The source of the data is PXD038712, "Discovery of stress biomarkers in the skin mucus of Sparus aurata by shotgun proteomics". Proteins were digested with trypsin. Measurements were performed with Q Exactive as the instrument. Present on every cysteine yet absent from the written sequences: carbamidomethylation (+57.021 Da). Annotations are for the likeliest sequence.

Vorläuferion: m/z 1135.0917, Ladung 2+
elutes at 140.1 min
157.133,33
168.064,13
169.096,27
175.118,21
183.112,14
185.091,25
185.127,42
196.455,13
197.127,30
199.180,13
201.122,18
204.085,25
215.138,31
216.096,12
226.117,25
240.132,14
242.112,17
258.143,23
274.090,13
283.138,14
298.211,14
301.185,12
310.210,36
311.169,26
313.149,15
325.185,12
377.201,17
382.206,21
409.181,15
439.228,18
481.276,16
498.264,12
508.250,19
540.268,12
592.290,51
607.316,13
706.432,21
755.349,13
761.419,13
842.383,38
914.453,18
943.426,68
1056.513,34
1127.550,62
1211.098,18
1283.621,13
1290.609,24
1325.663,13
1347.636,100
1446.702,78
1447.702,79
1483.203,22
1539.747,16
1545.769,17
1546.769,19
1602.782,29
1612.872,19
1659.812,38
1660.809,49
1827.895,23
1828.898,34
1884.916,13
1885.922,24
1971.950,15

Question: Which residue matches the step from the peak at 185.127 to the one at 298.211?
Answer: Taking the difference yields 113.084, in agreement with leucine or isoleucine (L/I), residue mass 113.084.

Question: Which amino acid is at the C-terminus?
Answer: Lysine [K].

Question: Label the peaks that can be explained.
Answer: 377.201 (y3) | 592.290 (y5) | 755.349 (y6) | 842.383 (y7) | 943.426 (y8) | 1056.513 (y9) | 1127.550 (y10) | 1290.609 (y11) | 1347.636 (y12) | 1446.702 (y13) | 1545.769 (y14) | 1602.782 (y15) | 1659.812 (y16) | 1827.895 (y18) | 914.453 (y18 2+) | 1884.916 (y19) | 1971.950 (y20) | 185.127 (b2) | 298.211 (b3) | 258.143 (y2-H2O) | 157.133 (a2) | 169.096 (internal-PA) | 183.112 (internal-LS-H2O) | 197.127 (internal-IT-H2O) | 201.122 (internal-LS) | 215.138 (internal-IT) | 216.096 (internal-SQ) | 226.117 (internal-GPA) | 242.112 (internal-SGP) | 283.138 (internal-GPAG) | 313.149 (internal-SGPA) | 382.206 (internal-PAGGV) | 481.276 (internal-PAGGVV) | 1447.702 (y13 isotope) | 1546.769 (y14 isotope) | 1660.809 (y16 isotope) | 1828.898 (y18 isotope) | 1885.922 (y19 isotope)

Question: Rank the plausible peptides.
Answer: AILSGPAGGVVGYAITSYSQTEK
ID confidence: firm, 99%